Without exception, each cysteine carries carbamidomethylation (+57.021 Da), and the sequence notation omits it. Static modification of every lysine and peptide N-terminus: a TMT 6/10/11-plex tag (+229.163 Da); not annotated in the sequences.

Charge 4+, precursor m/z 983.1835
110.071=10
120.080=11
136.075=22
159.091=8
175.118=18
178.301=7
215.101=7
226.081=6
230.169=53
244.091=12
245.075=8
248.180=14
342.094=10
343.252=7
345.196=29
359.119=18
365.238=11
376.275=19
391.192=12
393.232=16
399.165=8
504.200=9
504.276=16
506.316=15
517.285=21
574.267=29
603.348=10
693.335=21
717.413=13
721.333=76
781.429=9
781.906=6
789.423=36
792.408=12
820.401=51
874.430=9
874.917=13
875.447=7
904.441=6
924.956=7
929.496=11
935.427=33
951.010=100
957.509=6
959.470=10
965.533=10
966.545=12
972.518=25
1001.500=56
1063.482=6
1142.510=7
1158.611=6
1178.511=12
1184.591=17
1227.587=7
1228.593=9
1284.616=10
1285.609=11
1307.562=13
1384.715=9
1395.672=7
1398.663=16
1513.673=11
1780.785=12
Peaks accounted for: y1 175.118, y3 391.192, y4 504.276, y5 603.348, y6 789.423, y7 904.441, y8 1001.500, y10 1227.587, y11 1284.616, y12 1398.663, y13 1513.673, b1 345.196, b4 574.267, b5 721.333, b6 820.401, b7 935.427, b8 1063.482, b9 1178.511, b10 1307.562, a5 693.335, a6 792.408, internal-VD 215.101, internal-DQ 244.091, internal-DE 245.075, internal-DQD 359.119, internal-PDW 399.165, Imm-H 110.071, Imm-F 120.080, Imm-Y 136.075, Imm-W 159.091, intact tag 230.169, y10 isotope 1228.593, y11 isotope 1285.609
ID: N[+0.9840]GDGFVDQDEYIADM[+15.9949]FSHEDNGPEPDWVLSER (0.95)
Elemental formula: C167[13C]4H242N41[15N]O63S
Calculated monoisotopic mass: 3928.6849 Da
Intensity explained: 60%
Cleavages seen: 19 of 31
Species: Mus musculus
Measured neutral mass: 3928.705 Da

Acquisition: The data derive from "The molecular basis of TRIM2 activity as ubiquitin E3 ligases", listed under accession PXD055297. The study covers Homo sapiens and Mus musculus. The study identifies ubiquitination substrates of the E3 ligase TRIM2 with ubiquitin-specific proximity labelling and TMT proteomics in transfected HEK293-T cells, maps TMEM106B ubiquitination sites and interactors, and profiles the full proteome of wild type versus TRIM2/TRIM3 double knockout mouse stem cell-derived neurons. Experimental condition: method: TMT isobaric labelling, high pH reversed-phase fractionation, nanoLC-MS/MS DDA; fraction: fraction 3. Digestion of the proteins employed trypsin. The spectra were recorded with HCD fragmentation.